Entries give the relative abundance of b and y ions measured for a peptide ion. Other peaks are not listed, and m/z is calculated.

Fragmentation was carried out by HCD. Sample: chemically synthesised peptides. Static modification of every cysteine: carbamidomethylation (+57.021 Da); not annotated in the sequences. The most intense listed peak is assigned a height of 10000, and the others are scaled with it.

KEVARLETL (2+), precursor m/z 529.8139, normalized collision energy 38
mz=132.102, int=1852, ion=y_1
mz=233.150, int=930, ion=y_2
mz=258.145, int=446, ion=b_2
mz=357.213, int=388, ion=b_3
mz=464.267, int=1194, ion=b_8²⁺
mz=631.377, int=406, ion=y_5
mz=702.414, int=2788, ion=y_6
mz=801.483, int=8472, ion=y_7
mz=826.478, int=987, ion=b_7
mz=927.526, int=568, ion=b_8
mz=930.525, int=10000, ion=y_8

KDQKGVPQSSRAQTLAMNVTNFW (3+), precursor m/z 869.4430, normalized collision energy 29
mz=205.097, int=7222, ion=y_1
mz=244.129, int=617, ion=b_2
mz=352.166, int=5854, ion=y_2
mz=372.188, int=626, ion=b_3
mz=500.283, int=907, ion=b_4
mz=656.373, int=2573, ion=b_6
mz=666.325, int=698, ion=y_5
mz=705.876, int=609, ion=b_13²⁺
mz=756.400, int=1428, ion=b_14²⁺
mz=812.942, int=3704, ion=b_15²⁺
mz=848.460, int=6733, ion=b_16²⁺
mz=913.981, int=6211, ion=b_17²⁺
mz=971.002, int=10000, ion=b_18²⁺
mz=1020.536, int=5332, ion=b_19²⁺
mz=1071.060, int=2474, ion=b_20²⁺
mz=1128.082, int=6377, ion=b_21²⁺
mz=1201.616, int=1788, ion=b_22²⁺

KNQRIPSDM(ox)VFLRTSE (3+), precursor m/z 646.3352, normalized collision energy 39
mz=148.060, int=1708, ion=y_1
mz=235.092, int=756, ion=y_2
mz=243.145, int=631, ion=b_2
mz=264.156, int=1261, ion=b_4²⁺
mz=336.140, int=447, ion=y_3
mz=371.204, int=295, ion=b_3
mz=412.741, int=354, ion=b_7²⁺
mz=470.254, int=2708, ion=b_8²⁺
mz=492.241, int=1899, ion=y_4
mz=527.305, int=2029, ion=b_4
mz=543.772, int=705, ion=b_9²⁺
mz=605.325, int=4438, ion=y_5
mz=640.389, int=882, ion=b_5
mz=752.394, int=10000, ion=y_6
mz=783.901, int=304, ion=y_13²⁺
mz=824.474, int=215, ion=b_7
mz=847.930, int=442, ion=y_14²⁺
mz=851.462, int=4084, ion=y_7
mz=904.952, int=1016, ion=y_15²⁺
mz=939.501, int=2296, ion=b_8
mz=998.498, int=403, ion=y_8
mz=1086.536, int=332, ion=b_9

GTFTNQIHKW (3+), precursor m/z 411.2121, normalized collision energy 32
mz=159.076, int=4458, ion=b_2
mz=205.097, int=5000, ion=y_1
mz=333.192, int=10000, ion=y_2
mz=356.200, int=1438, ion=y_5²⁺
mz=413.222, int=1730, ion=y_6²⁺
mz=463.746, int=4175, ion=y_7²⁺
mz=470.251, int=9277, ion=y_3
mz=537.280, int=1388, ion=y_8²⁺
mz=583.335, int=3425, ion=y_4
mz=711.394, int=1488, ion=y_5
mz=825.437, int=4109, ion=y_6
mz=926.484, int=1288, ion=y_7

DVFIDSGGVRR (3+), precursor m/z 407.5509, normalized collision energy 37
mz=175.119, int=6021, ion=y_1
mz=215.103, int=1691, ion=b_2
mz=244.159, int=177, ion=y_4²⁺
mz=272.669, int=663, ion=y_5²⁺
mz=316.185, int=10000, ion=y_6²⁺
mz=331.220, int=246, ion=y_2
mz=362.171, int=220, ion=b_3
mz=373.699, int=3330, ion=y_7²⁺
mz=430.241, int=3296, ion=y_8²⁺
mz=475.255, int=1865, ion=b_4
mz=503.775, int=4119, ion=y_9²⁺
mz=544.331, int=480, ion=y_5
mz=590.282, int=1707, ion=b_5
mz=631.363, int=1322, ion=y_6
mz=746.390, int=1968, ion=y_7
mz=859.474, int=258, ion=y_8

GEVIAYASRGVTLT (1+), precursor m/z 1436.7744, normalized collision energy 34
mz=187.071, int=2297, ion=b_2
mz=286.140, int=9805, ion=b_3
mz=399.224, int=4172, ion=b_4
mz=470.261, int=7808, ion=b_5
mz=633.324, int=4138, ion=b_6
mz=646.388, int=1731, ion=y_6
mz=704.361, int=3230, ion=b_7
mz=733.420, int=2190, ion=y_7
mz=791.393, int=1321, ion=b_8
mz=804.457, int=1914, ion=y_8
mz=947.495, int=10000, ion=b_9
mz=967.521, int=764, ion=y_9
mz=1004.516, int=2634, ion=b_10
mz=1038.558, int=1604, ion=y_10
mz=1103.584, int=1696, ion=b_11
mz=1151.642, int=1675, ion=y_11
mz=1204.632, int=2471, ion=b_12
mz=1250.710, int=9492, ion=y_12
mz=1317.716, int=6768, ion=b_13